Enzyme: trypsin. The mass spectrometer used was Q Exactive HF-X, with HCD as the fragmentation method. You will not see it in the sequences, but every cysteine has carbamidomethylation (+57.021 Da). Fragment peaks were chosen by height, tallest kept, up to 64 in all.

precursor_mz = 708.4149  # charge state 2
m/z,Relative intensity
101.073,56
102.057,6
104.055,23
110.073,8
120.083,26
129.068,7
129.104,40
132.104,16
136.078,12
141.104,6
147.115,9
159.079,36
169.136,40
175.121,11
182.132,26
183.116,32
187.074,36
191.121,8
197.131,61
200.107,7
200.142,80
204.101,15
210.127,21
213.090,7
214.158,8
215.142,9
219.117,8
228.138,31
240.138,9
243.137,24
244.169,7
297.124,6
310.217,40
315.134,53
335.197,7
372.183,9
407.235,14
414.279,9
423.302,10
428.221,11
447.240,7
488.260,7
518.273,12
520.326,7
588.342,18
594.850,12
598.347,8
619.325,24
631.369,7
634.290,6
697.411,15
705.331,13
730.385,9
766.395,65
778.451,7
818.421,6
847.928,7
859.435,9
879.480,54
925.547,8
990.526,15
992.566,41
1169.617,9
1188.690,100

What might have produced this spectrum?
QVPVIIFTASGGAR - 99%

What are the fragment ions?
y1 175.121 | y5 447.240 | y6 518.273 | y7 619.325 | y8 766.395 | y9 879.480 | y10 992.566 | y12 1188.690 | y12++ 594.850 | b2 228.138 | b2-H2O 210.127 | b4-NH3 407.235 | b5-NH3 520.326 | a1 101.073 | a2 200.142 | internal-GA 129.068 | internal-AS 159.079 | internal-VP-CO 169.136 | internal-VP 197.131 | internal-PVI 310.217 | internal-PVII 423.302 | F immonium 120.083

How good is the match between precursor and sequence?
Taking 708.4039 as the calculated m/z, the error equals +15.5 ppm.

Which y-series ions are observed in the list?
y1, y5, y6, y7, y8, y9, y10 and y12.

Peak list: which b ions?
b2.

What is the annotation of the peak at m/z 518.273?
mz=518.273; ion=y6; description=the last 6 residues (ASGGAR), charge 1+